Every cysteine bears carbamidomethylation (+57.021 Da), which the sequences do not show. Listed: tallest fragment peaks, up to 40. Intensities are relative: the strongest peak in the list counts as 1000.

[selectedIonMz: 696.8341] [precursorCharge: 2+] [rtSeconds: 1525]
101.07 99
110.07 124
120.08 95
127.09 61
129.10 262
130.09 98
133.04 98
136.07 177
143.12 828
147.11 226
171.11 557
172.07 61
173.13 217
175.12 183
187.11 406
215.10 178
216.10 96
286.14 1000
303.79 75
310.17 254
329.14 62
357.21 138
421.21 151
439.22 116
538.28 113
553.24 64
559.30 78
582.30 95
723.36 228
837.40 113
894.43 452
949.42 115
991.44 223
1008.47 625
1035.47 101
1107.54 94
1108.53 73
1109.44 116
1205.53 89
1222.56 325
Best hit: AVDVNGNGQVEYK
Match confidence: 0.90
Modifications: none
Elemental formula: C59H93N17O22
From protein: Calmodulin-like (LOC116300054, A0A6P8IDX1)
Residues: 55-67
Order not fixed by the main ion series: A1-V2, G8-Q9
Fragment ions: 101.07 (immonium Q), 129.10 (y1-H2O), 130.09 (y1-NH3), 136.07 (immonium Y), 143.12 (a2), 147.11 (y1), 171.11 (b2), 172.07 (internal NG), 187.11 (internal VD-CO), 215.10 (internal VD), 286.14 (b3), 310.17 (y2), 329.14 (internal DVN), 421.21 (y3-H2O), 439.22 (y3), 538.28 (y4), 723.36 (y6), 837.40 (y7), 894.43 (y8), 991.44 (y9-NH3), 1008.47 (y9), 1107.54 (y10), 1205.53 (y11-NH3), 1222.56 (y11)

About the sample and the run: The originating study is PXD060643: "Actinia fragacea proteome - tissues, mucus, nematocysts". This one is from Actinia fragacea. Sample details: extract: SDT buffer protein extract, trypsin digest. Enzyme: trypsin. The fragmentation method was HCD, and the measurements were made on Q Exactive HF.